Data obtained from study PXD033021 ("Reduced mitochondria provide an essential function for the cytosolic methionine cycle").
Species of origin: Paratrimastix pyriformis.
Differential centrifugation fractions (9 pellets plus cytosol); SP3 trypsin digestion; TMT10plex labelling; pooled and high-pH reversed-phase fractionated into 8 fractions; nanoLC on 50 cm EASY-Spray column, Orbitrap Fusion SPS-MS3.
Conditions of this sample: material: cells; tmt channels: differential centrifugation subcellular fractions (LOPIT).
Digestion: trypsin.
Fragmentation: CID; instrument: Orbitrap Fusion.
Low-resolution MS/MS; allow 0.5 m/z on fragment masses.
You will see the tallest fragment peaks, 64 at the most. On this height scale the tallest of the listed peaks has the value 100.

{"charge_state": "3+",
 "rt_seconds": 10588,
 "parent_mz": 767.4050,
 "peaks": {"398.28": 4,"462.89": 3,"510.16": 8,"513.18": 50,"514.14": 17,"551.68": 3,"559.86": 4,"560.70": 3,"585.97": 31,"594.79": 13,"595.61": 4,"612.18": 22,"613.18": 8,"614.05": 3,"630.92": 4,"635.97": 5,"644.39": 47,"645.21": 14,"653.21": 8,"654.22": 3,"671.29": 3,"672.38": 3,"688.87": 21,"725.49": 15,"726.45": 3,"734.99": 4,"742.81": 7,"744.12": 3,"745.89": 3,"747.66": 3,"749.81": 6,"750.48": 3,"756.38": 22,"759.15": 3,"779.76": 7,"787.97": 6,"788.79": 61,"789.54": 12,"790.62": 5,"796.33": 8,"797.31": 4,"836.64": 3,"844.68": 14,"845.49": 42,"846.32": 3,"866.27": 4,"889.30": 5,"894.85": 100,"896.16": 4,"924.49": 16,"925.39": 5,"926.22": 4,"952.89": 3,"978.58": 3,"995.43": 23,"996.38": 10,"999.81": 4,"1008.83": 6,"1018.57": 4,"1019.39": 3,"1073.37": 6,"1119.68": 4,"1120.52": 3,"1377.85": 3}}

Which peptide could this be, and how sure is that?
[+229.1629]-GVVADAFETSVAQALVDLEH, 99%

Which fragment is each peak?
y3 (398.28), y4 (513.18), y4 iso1 (514.14), b10-H2O 2+ (594.79), y5 (612.18), y5 iso1 (613.18), b11-H2O 2+ (644.39), b11 2+ or b5-H2O (653.21), b5 (671.29), b12 2+ (688.87), y6 (725.49), y6 iso1 (726.45), b14 2+ (788.79), y7 (796.33), y7 iso1 (797.31), b15 2+ (844.68), b16 2+ (894.85), y8 (924.49), y8 iso1 (925.39), y9 (995.43), y9 iso1 (996.38), b8 (1018.57), b8 iso1 (1019.39), b9 (1119.68), b9 iso1 (1120.52)